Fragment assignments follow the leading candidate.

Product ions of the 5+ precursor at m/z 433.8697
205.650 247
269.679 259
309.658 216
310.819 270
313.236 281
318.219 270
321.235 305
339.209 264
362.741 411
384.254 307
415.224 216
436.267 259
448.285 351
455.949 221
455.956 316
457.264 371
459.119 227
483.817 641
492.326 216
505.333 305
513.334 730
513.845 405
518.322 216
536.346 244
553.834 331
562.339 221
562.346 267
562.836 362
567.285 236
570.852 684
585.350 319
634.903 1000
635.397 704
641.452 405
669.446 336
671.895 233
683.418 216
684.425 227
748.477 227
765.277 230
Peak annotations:
513.334 → y(8)++
570.852 → y(9)++
634.903 → y(10)++
683.418 → y(11)++
455.956 → y(11)+++
669.446 → b(6)+
384.254 → y(6)-NH3++
448.285 → y(7)-NH3++
562.339 → y(9)-NH3++
339.209 → b(3)-NH3+
269.679 → b(5)-H2O++
641.452 → a(6)+
Likeliest peptide: AKRVTIMPKDIQLARRIR
Match confidence: very likely, 90%
Precursor mass error: +0.8 ppm
Backbone bonds with an ion: 5 of 17
Observed mass: 2164.312 Da
Residues the ladder does not order: A1-I6, I11-R18

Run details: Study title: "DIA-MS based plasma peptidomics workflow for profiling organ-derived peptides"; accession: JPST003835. The sample is from Mus musculus. The sample: material: kidney; extract: endogenous peptide extract. Was there a digestion step? No, the peptides were measured without protease treatment. The spectra were recorded on timsTOF HT.